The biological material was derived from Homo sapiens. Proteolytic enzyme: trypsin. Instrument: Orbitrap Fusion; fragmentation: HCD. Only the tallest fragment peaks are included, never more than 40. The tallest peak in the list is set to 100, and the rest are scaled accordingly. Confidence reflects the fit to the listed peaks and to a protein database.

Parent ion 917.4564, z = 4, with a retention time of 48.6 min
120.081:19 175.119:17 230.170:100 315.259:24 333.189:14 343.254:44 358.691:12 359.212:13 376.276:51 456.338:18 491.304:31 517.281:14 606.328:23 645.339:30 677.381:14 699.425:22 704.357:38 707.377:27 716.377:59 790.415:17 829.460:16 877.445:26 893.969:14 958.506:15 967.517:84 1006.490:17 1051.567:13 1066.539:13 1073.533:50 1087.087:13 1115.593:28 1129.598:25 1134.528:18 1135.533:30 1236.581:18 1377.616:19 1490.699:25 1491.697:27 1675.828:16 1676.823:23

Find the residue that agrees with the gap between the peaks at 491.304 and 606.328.
The gap equals 115.024 and corresponds to aspartate (D), which has a residue mass of 115.027.

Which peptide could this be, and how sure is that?
(tmt)-ESAQAIEDLAGFK(tmt)DPAAGHTEESM(ox)TDDK(tmt)
Conf.: near certain, 99%

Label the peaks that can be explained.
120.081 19 immonium F
175.119 17 unknown
230.170 100 whole tag
315.259 24 unknown
333.189 14 unknown
343.254 44 unknown
358.691 12 unknown
359.212 13 b1
376.276 51 y1
456.338 18 unknown
491.304 31 y2
517.281 14 b3
606.328 23 y3
645.339 30 b4
677.381 14 int(GFK(tmt)D)
699.425 22 unknown
704.357 38 unknown
707.377 27 y4
716.377 59 b5
790.415 17 y5-CH4SO
829.460 16 b6
877.445 26 y6-CH4SO
893.969 14 unknown
958.506 15 b7
967.517 84 b14 2+
1006.490 17 y7-CH4SO
1051.567 13 b16 2+
1066.539 13 unknown
1073.533 50 b8
1087.087 13 b17 2+
1115.593 28 b18 2+
1129.598 25 unknown
1134.528 18 unknown
1135.533 30 y8-CH4SO
1236.581 18 y9-CH4SO
1377.616 19 unknown
1490.699 25 unknown
1491.697 27 unknown
1675.828 16 unknown
1676.823 23 unknown

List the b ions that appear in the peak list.
b1, b3, b4, b5, b6, b7, b8, b14, b16, b17 and b18.